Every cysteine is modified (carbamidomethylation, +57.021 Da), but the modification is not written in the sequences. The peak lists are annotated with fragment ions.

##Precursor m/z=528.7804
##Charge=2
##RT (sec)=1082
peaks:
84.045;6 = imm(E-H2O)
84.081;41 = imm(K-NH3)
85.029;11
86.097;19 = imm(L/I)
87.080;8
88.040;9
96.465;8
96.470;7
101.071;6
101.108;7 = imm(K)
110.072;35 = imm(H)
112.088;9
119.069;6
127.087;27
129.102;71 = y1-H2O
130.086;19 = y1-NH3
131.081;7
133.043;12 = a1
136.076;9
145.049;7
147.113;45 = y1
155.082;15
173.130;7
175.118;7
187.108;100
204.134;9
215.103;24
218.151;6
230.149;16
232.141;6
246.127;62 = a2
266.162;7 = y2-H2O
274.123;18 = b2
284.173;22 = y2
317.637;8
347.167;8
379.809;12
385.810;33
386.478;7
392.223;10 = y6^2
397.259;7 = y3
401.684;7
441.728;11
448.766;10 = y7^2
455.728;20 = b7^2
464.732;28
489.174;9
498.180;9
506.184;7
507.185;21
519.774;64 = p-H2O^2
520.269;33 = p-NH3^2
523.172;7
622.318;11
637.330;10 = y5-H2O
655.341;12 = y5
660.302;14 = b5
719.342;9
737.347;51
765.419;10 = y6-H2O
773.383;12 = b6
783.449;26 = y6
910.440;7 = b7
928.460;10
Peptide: CLKEEIHK (very high, 99%)
Error: +2.7 ppm
Measured neutral mass: 1055.546 Da

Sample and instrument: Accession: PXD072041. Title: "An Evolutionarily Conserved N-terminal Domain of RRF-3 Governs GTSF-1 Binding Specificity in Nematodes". The study covers Caenorhabditis briggsae and Pristionchus pacificus. Conditions of this sample: material: whole animals (gravid adults); genotype: wild type; treatment: IgG control (rabbit IgG); time: adult; extract: immunoprecipitation. enzyme=trypsin. Data were collected with HCD fragmentation on Q Exactive Plus.